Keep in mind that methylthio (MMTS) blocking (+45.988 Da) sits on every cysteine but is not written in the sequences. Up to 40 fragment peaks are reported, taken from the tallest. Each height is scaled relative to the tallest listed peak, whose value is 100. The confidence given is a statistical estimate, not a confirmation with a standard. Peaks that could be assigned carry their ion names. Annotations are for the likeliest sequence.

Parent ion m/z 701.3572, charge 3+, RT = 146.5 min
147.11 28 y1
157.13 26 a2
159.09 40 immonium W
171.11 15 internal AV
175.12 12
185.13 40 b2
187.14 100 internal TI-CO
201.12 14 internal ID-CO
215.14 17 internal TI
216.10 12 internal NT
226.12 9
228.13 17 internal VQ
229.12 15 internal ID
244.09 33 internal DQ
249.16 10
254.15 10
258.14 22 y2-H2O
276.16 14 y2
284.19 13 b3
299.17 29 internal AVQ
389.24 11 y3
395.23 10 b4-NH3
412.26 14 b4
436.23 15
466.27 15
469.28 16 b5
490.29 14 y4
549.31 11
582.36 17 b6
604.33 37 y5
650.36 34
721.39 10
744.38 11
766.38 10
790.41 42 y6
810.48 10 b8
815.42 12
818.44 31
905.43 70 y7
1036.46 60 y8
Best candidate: LAVQGLIDQQMDWNTIEK
Confidence: 0.99
Monoisotopic mass: 2101.0514 Da; Error: -0.8 ppm; Share of listed intensity explained: 79%; Cleavages seen: 14 of 17; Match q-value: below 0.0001; Protein match: Ribosome quality control complex subunit 2 (RQC2, Q12532); Residues: 404-421; Species: Saccharomyces cerevisiae

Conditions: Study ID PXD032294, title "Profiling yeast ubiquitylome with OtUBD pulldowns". Origin (species): Saccharomyces cerevisiae. Enzyme used for proteolysis: trypsin. Instrument for these spectra: Q Exactive.